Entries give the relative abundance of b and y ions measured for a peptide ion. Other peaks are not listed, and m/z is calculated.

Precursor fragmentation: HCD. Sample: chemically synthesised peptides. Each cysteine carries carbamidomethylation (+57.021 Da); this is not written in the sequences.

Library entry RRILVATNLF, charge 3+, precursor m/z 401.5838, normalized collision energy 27
462.7905;100(b8²⁺) 166.0863;33(y1) 519.3326;14(b9²⁺) 405.7690;12(b7²⁺) 355.2452;8(b6²⁺)
924.5737;7(b8) 279.1703;3(y2) 319.7267;2(b5²⁺)

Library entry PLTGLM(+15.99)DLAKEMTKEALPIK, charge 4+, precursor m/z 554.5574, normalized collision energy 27
669.0284;100(y18³⁺) 706.7231;25(y19³⁺) 211.1441;24(b2) 635.3459;13(y17³⁺) 147.1128;11(y1)
679.8892;11(y12²⁺) 357.2496;8(y3) 670.4134;8(y6) 744.3597;7(b7) 793.9448;6(y14²⁺)
616.3387;5(y16³⁺) 652.6776;5(b18³⁺) 541.3708;5(y5) 644.3707;5(y11²⁺) 491.2899;4(y13³⁺)
620.3266;4(b17³⁺) 867.4625;4(y15²⁺) 482.2973;4(b5) 515.8019;3(y9²⁺) 578.6440;3(y15³⁺)
690.3722;3(b19³⁺) 582.6319;2(b16³⁺) 312.1918;2(b3) 952.5152;2(y17²⁺) 709.3569;2(b13²⁺)
629.3327;2(b6) 736.4313;2(y13²⁺) 593.3128;2(b11²⁺) 399.7578;1(y7²⁺)

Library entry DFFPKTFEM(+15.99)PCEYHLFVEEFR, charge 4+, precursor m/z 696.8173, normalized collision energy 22
792.3660;100(y18³⁺) 841.3888;72(y19³⁺) 813.3745;62(y12²⁺) 263.1026;51(b2) 542.5854;21(y12³⁺)
410.1711;17(b3) 580.2601;9(b9²⁺) 591.5972;6(y13³⁺) 1012.4775;5(b8) 760.0151;4(y17³⁺)
679.3409;4(y5) 506.7424;4(b8²⁺) 322.1874;4(y2) 1159.5128;3(b9) 826.4094;3(y6)
620.3115;3(y9²⁺) 764.8481;2(y11²⁺) 886.8922;2(y13²⁺) 684.8328;2(y10²⁺) 175.1190;1(y1)
939.4935;1(y7) 1075.4716;1(y16²⁺) 226.1186;1(y3²⁺) 451.2299;1(y3)

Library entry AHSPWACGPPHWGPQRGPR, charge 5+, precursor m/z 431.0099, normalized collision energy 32
594.3127;100(y10²⁺) 671.3498;58(y12²⁺) 428.8951;47(y11³⁺) 642.8391;39(y11²⁺) 477.2568;36(y8²⁺)
501.2458;33(y13³⁺) 545.7863;31(y9²⁺) 296.1353;25(b3) 209.1033;24(b2) 384.2172;23(y7²⁺)
447.9023;23(y12³⁺) 396.5442;16(y10³⁺) 364.1933;13(y9³⁺) 290.1373;12(b5²⁺) 579.2674;10(b5)
524.9249;7(y14³⁺) 751.3651;6(y13²⁺) 175.1190;5(y1) 650.3045;5(b6) 393.1881;5(b4)
619.3022;4(y16³⁺) 462.2050;4(b12³⁺) 329.1932;4(y3) 355.7065;3(y6²⁺) 325.6559;3(b6²⁺)
767.4271;2(y7) 272.1717;1(y2) 953.5064;1(y8)

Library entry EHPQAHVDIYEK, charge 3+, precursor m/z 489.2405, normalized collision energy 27
600.3064;100(y10²⁺) 267.1088;27(b2) 667.3297;8(y5) 766.3981;7(y6) 147.1128;6(y1)
974.4942;6(y8) 552.3028;5(y4) 350.6617;4(b6²⁺) 457.7094;3(b8²⁺) 903.4570;3(y7)
514.2514;3(b9²⁺) 439.2187;3(y3) 551.7800;3(y9²⁺) 276.1554;3(y2) 660.3044;2(b11²⁺)
452.2322;2(y7²⁺) 700.3162;2(b6) 487.7507;1(y8²⁺) 563.2573;1(b5) 595.7831;1(b10²⁺)
400.1959;1(b7²⁺) 383.7027;1(y6²⁺) 668.8359;1(y11²⁺) 1102.5527;1(y9) 914.4115;1(b8)
1027.4956;1(b9) 492.2201;1(b4) 364.1616;1(b3)

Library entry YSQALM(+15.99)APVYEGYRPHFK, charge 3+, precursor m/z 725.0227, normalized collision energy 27
805.8928;100(y13²⁺) 897.9534;98(y15²⁺) 862.4349;77(y14²⁺) 696.8566;73(y11²⁺) 732.3751;72(y12²⁺)
450.1983;25(b4) 961.9827;21(y16²⁺) 1005.4987;19(y17²⁺) 379.1612;17(b3) 1392.7059;14(y11)
251.1026;12(b2) 904.4788;9(y7) 1196.5847;9(y9) 528.2929;9(y4) 563.2824;8(b5)
294.1812;7(y2) 1033.5214;7(y8) 598.7960;7(y9²⁺) 1463.7430;5(y12) 147.1128;5(y1)
710.3178;4(b6) 684.3940;4(y5) 781.3549;3(b7) 648.3302;3(y10²⁺) 452.7430;3(y7²⁺)
517.2643;3(y8²⁺) 1295.6531;2(y10) 847.4573;1(y6) 940.4434;1(b16²⁺)

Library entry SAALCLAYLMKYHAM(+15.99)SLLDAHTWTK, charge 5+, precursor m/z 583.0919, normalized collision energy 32
159.0764;100(b2) 230.1135;49(b3) 372.1954;35(y6²⁺) 742.3676;33(y18³⁺) 971.4945;32(y8)
766.0466;31(y19³⁺) 743.3835;28(y6) 147.1128;27(y1) 909.4538;27(y15²⁺) 535.2875;24(y4)
858.4105;20(y7) 434.2398;20(y3) 857.0848;20(y21³⁺) 974.9741;18(y16²⁺) 672.3464;18(y5)
803.7413;17(y20³⁺) 1031.5161;16(y17²⁺) 248.1605;15(y2) 845.4063;15(y14²⁺) 586.3090;12(y10²⁺)
336.6768;11(y5²⁺) 486.2509;10(y8²⁺) 1171.6106;10(y10) 1084.5786;10(y9) 688.0131;9(y17³⁺)
606.6383;9(y15³⁺) 616.3123;9(b6) 343.1976;8(b4)

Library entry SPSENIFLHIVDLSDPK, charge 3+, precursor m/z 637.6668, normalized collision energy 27
244.1656;100(y2) 863.9542;43(y15²⁺) 834.4174;38(b15²⁺) 513.2562;17(b9²⁺) 676.8459;16(b12²⁺)
185.0921;14(b2) 773.4039;14(y7) 755.9169;12(y13²⁺) 569.7982;9(b10²⁺) 642.3533;9(y11²⁺)
820.4381;8(y14²⁺) 886.4880;8(y8) 733.3879;8(b13²⁺) 512.2771;6(y9²⁺) 698.8954;5(y12²⁺)
674.3356;5(y6) 628.2937;5(b6) 559.3086;4(y5) 1023.5469;4(y9) 272.1241;4(b3)
1138.5891;4(b10) 1237.6576;4(b11) 1025.5051;3(b9) 888.4462;3(b8) 619.3324;3(b11²⁺)
401.1667;3(b4) 147.1128;3(y1) 515.2096;3(b5) 776.9039;3(b14²⁺) 568.8192;3(y10²⁺)
912.4805;2(y16²⁺) 775.3621;2(b7) 1352.6844;2(b12) 1283.6995;2(y11) 1136.6310;1(y10)
359.1925;1(y3)